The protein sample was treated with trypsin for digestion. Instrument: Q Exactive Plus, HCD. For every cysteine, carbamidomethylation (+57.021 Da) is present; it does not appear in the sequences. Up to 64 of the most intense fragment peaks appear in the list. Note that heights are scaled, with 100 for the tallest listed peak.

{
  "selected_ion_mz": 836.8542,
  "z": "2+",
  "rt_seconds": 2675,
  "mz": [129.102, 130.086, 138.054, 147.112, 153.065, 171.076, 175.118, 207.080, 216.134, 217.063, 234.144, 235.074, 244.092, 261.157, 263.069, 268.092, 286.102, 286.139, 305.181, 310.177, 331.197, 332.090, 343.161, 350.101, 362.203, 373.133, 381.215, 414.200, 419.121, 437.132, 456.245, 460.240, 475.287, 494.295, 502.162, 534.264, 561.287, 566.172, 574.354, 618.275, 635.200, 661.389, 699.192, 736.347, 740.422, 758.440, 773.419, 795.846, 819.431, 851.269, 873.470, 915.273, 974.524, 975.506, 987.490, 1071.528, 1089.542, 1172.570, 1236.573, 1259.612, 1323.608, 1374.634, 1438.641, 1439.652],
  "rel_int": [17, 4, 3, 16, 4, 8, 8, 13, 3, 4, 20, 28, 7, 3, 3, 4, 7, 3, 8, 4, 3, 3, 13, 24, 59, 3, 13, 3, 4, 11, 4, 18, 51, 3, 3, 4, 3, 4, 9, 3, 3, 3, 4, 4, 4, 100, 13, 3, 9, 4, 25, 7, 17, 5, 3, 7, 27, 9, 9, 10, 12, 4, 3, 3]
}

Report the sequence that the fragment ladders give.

The 2+ precursor ion, m/z 836.8542, has neutral mass 1671.694 Da.

The y-ion series, read from the C-terminus, with a start of 19.018 (water plus a proton):
y1 147.112: +128.094 = K
y2 234.144: +87.032 = S
y3 305.181: +71.037 = A
y4 362.203: +57.022 = G
y5 475.287: +113.084 = L/I
y6 574.354: +99.067 = V
y7 661.389: +87.035 = S
y8 758.440: +97.051 = P
y9 873.470: +115.030 = D
y10 974.524: +101.054 = T
y11 1089.542: +115.018 = D
y12 1236.573: +147.031 = M(+15.99)
y13 1323.608: +87.035 = S
y14 1438.641: +115.033 = D
Whole peptide (MH+) minus the last y ion: 234.06 = possibly M(+15.99) + S (order not shown)

b-ion ladder, read starting at the N-terminus, from a single proton (1.007):
b2 235.074: +234.067 = possibly M(+15.99) + S (order not shown)
b3 350.101: +115.027 = D
b4 437.132: +87.031 = S
b6 699.192: +262.060 = possibly D + M(+15.99) (order not shown)
b8 915.273: +216.081 = possibly D + T, or E + S (order not shown)

So far the sequence reads [234.067]DSM[+15.9949]DTDPSVLGASK, with masses in place of the unread parts. Any L could be I.

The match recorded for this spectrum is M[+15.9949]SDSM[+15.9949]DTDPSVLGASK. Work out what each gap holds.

M[+15.9949]S accounts for the 234.067 gap (calc. 234.067).
Whole peptide: calculated 1671.697 Da, measured 1671.694.

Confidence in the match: firm, 99%
Annotated peaks: 129.102 (y1-H2O), 130.086 (y1-NH3), 147.112 (y1), 171.076 (b2-CH4SO), 207.080 (a2), 216.134 (y2-H2O), 217.063 (b2-H2O), 234.144 (y2), 235.074 (b2), 263.069 (int M[+15.9949]D), 286.102 (b3-CH4SO), 305.181 (y3), 332.090 (b3-H2O), 350.101 (b3), 362.203 (y4), 373.133 (b4-CH4SO), 419.121 (b4-H2O), 437.132 (b4), 475.287 (y5), 574.354 (y6), 635.200 (b6-CH4SO), 661.389 (y7), 699.192 (b6), 740.422 (y8-H2O), 758.440 (y8), 851.269 (b8-CH4SO), 873.470 (y9), 915.273 (b8), 974.524 (y10), 1071.528 (y11-H2O), 1089.542 (y11), 1172.570 (y12-CH4SO), 1236.573 (y12), 1259.612 (y13-CH4SO), 1323.608 (y13), 1374.634 (y14-CH4SO), 1438.641 (y14), 1439.652 (y14 13C)